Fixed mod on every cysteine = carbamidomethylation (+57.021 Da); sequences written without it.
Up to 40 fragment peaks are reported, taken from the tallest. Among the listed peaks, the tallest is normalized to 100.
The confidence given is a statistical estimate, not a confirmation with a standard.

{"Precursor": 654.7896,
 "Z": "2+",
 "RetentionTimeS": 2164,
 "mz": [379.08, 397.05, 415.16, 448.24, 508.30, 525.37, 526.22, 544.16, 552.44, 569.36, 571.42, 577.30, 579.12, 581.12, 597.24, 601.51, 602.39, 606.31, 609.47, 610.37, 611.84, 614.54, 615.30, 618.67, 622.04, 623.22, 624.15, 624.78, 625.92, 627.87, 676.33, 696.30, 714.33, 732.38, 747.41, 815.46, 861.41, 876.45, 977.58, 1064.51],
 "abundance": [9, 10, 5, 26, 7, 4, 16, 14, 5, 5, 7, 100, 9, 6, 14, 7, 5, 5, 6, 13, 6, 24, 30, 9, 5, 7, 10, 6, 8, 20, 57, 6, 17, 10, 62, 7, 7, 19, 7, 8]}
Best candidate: EDSTEAVECLR [0.99]
Modifications: only the fixed ones
Chemical formula: C51H85N15O23S
Error: -1.3 ppm
Cleavages seen: 7 of 10
Neutral mass: 1307.565 Da
Matched peaks: b4-H2O+ = 415.16, y3+ = 448.24, b5-H2O+ = 544.16, y4+ = 577.30, b6-H2O+ = 615.30, y5+ = 676.33, b7-H2O+ = 714.33, b7+ = 732.38, y6+ = 747.41, b8+ = 861.41, y7+ = 876.45, y8+ = 977.58, y9+ = 1064.51

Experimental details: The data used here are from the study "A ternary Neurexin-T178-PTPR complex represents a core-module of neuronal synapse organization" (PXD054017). Species listed for the study: Mus musculus and Rattus norvegicus. Recorded for this sample: material: brain membrane fraction; treatment: affinity purification with anti-GBRA1; method: Orbitrap Elite, CID top10. The proteins underwent trypsin digestion. Fragments were measured at unit resolution, so match them within 0.5 m/z.